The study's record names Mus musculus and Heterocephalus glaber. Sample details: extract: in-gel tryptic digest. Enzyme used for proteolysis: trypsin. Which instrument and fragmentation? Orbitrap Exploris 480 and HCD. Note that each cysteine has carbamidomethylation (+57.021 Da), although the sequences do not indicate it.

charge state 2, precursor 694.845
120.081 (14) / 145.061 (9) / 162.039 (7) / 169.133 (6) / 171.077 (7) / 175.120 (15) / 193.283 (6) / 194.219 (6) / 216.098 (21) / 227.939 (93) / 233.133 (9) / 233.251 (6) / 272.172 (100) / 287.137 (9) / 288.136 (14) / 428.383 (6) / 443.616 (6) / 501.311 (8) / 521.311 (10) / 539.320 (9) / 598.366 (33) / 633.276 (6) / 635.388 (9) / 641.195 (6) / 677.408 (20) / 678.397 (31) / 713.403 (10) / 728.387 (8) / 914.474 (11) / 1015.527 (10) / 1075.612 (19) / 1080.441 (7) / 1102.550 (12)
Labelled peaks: 175.120 (y1 +R), 272.172 (y2 +P), 728.387 (y6), 914.474 (y7 +W), 1015.527 (y8 +T), 1102.550 (y9 +S), 145.061 (b2 +SG), 216.098 (b3 +A), 287.137 (b4 +A)
Peptide candidates: {"SGAASTWDLLDPR": 0.99}
Modifications: none
Chemical formula: C60H93N17O21
Share of listed intensity explained: 36%
Bonds covered: 8 of 12
Observed mass: 1387.675 Da